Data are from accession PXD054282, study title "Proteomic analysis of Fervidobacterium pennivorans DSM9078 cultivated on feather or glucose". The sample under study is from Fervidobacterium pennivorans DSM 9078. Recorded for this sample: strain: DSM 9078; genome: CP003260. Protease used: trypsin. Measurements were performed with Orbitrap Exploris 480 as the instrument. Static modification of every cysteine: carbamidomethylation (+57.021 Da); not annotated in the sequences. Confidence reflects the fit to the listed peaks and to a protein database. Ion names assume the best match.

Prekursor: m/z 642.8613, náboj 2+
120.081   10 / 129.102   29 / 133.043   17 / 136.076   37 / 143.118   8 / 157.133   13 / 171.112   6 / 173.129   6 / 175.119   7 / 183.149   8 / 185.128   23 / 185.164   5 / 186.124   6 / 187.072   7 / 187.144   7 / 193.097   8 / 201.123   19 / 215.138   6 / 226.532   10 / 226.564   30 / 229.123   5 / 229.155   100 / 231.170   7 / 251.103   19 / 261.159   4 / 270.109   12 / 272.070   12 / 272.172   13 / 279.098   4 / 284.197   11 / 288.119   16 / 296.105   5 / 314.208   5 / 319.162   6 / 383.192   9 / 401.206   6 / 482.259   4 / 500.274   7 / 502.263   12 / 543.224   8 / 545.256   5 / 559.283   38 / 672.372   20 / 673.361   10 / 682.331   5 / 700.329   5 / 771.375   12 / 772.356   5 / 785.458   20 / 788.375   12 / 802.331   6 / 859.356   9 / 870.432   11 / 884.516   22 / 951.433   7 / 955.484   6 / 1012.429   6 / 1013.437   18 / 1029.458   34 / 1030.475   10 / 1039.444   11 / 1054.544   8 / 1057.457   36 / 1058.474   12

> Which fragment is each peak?
261.159 (y3 +GGK); 502.263 (y6 +PSG); 559.283 (y7 +G); 672.372 (y8 +I); 785.458 (y9 +I); 884.516 (y10 +V); 187.072 (b2 +GE); 288.119 (b3 +T); 401.206 (b4 +I); 500.274 (b5 +V); 129.102 (y1-H2O); 186.124 (y2-H2O); 270.109 (b3-H2O); 383.192 (b4-H2O); 482.259 (b5-H2O); 284.197 (int IIG); 314.208 (int TIV)

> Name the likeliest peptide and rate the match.
GETIVIIGPSGGGK
Match confidence: 0.99
Lower-ranked matches: none in contention

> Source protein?
Amino acid ABC transporter ATP-binding protein, PAAT family (Ferpe_1206, H9UCQ1), residues 48 to 61.